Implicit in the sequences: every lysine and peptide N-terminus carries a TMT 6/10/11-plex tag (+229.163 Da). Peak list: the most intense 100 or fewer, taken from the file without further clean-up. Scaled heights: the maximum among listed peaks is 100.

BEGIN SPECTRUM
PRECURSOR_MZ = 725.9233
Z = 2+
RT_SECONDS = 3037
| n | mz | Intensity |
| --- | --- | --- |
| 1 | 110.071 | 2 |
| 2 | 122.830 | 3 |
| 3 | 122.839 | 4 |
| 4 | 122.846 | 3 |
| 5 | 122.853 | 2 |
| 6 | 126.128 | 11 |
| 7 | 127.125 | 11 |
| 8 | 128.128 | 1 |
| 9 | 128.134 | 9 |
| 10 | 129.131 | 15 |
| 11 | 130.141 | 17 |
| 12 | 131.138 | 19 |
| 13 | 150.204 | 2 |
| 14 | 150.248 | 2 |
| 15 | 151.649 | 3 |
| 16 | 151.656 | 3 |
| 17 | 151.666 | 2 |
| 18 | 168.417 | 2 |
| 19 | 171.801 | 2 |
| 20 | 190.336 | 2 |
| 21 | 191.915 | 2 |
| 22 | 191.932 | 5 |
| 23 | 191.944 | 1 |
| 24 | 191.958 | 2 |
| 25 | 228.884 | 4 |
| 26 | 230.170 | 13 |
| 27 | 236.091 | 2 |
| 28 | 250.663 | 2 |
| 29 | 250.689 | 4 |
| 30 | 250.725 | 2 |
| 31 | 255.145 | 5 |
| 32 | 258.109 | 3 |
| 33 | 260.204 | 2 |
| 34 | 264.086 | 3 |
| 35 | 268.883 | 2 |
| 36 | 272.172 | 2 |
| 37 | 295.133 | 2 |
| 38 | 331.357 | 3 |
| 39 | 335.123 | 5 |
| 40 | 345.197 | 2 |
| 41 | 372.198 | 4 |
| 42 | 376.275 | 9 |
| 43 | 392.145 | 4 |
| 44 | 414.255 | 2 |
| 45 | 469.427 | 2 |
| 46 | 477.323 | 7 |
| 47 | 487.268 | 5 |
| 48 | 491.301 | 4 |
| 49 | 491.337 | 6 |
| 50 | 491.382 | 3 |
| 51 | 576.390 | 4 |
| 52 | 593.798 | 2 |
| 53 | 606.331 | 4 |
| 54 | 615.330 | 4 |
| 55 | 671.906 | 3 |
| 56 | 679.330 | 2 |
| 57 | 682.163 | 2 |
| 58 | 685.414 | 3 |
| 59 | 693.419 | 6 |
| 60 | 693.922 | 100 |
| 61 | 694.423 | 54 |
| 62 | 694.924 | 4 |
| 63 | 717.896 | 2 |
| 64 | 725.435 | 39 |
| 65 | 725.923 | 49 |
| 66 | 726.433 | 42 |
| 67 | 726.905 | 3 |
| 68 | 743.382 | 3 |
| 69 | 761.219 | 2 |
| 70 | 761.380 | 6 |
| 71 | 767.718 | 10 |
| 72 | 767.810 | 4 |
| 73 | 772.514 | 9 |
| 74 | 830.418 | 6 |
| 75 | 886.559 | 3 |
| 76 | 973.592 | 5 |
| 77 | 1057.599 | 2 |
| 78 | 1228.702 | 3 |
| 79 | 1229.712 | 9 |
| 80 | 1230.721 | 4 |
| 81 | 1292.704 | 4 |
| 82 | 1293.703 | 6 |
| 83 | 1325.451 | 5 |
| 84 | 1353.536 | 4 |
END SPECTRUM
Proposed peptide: M[+15.9949]TSNPVVTK
Probability: 90%
Modified residues: oxidation on M1; Formula: C57[13C]8H113N13[15N]2O19S; Calculated monoisotopic mass: 1449.8267 Da; Matched intensity: 55%; Bond coverage: 6 of 8; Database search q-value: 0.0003
Annotated peaks:
126.13,reporter ion
127.13,reporter ion
128.13,reporter ion
128.13,reporter ion
129.13,reporter ion
130.14,reporter ion
131.14,reporter ion
230.17,cleaved tag
376.28,y1
414.26,b2-CH4SO
477.32,y2
576.39,y3
615.33,b4-CH4SO
679.33,b4
693.92,precursor-CH4SO++
694.42,precursor-CH4SO++ M+1
694.92,precursor-CH4SO++ M+2
725.92,precursor++
772.51,y5
886.56,y6
973.59,y7
1057.60,y8-NH3

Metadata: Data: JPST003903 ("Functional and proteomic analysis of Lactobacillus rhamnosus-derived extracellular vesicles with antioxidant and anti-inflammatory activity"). The sample was obtained from Lacticaseibacillus rhamnosus. The peptides come from proteins digested with trypsin. Fragmentation: HCD.